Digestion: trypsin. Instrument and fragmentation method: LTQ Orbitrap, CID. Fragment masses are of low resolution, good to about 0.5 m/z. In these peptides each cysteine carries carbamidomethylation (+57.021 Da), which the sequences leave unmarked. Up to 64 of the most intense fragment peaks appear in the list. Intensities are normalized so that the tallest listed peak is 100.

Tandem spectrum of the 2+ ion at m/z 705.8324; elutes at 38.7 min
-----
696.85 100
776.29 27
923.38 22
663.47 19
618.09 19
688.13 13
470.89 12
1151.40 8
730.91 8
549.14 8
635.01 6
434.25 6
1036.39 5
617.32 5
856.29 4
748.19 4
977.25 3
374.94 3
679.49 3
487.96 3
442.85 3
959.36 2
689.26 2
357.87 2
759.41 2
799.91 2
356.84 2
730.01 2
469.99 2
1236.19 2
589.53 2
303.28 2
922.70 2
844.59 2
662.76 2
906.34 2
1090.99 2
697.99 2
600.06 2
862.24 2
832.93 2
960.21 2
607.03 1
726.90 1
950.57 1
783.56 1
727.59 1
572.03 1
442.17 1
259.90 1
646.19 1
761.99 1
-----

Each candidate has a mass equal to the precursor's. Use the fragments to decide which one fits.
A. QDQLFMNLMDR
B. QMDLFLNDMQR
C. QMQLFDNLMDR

B, that is, QMDLFLNDMQR.

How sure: 0.99
Fragment annotation: p-H2O(2+) = 696.85, y6 = 776.29, y7 = 923.38, y5 = 663.47, b5-NH3 = 618.09, b4-NH3 = 470.89, y9 = 1151.40, y4 = 549.14, b5 = 635.01, y3 = 434.25, y8 = 1036.39, b5-H2O = 617.32, b6 = 748.19, b8 = 977.25, b3 = 374.94, b4 = 487.96, b8-H2O = 959.36, b3-NH3 = 357.87, b3-H2O = 356.84, b4-H2O = 469.99